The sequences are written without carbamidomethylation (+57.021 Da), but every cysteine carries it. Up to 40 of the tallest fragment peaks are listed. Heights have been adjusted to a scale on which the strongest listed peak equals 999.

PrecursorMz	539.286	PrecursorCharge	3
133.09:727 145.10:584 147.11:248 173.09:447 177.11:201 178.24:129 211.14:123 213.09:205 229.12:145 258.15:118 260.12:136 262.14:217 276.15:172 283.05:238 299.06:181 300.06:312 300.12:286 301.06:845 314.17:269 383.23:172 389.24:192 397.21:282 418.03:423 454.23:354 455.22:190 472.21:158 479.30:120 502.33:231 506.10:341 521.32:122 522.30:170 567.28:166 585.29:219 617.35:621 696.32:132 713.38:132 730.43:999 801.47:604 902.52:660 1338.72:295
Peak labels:
y1: 147.11
y2: 276.15
y3: 389.24
y4: 502.33
y5: 617.35
y6: 730.43
y7: 801.47
y8: 902.52
b2: 173.09
b3: 260.12
b5: 472.21
b6: 585.29
y2-H2O: 258.15
y12-H2O: 1338.72
y13-H2O²⁺: 713.38
b6-H2O: 567.28
b7-H2O: 696.32
a2: 145.10
int. PD: 213.09
int. DL: 229.12
int. SPD: 300.12
int. PDLE: 455.22
Suggested sequence: TASPDLETALDILEK
Assignment confidence: 0.99
Theoretical neutral mass: 1614.8352 Da
Backbone bonds with an ion: 12 of 14
Source protein: Vam6/Vps39-like protein (LOC113496082, A0A7E5VRT2)
Protein positions: 732-746
Stretches of unproven order: T1-A2, P4-D5

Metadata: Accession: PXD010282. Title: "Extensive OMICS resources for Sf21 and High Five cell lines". The study's record names Spodoptera frugiperda and Trichoplusia ni. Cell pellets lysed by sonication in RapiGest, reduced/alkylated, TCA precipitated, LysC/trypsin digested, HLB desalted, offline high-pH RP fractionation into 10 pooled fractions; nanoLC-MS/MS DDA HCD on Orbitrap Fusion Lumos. Experimental condition: strain: High Five; material: cells; extract: tryptic peptides, high pH reversed-phase prefractionated; method: MaxQuant Andromeda peak list, HCD FTMS. The proteins underwent trypsin digestion. Fragments with a clear isotope pattern were recalculated as singly charged ions.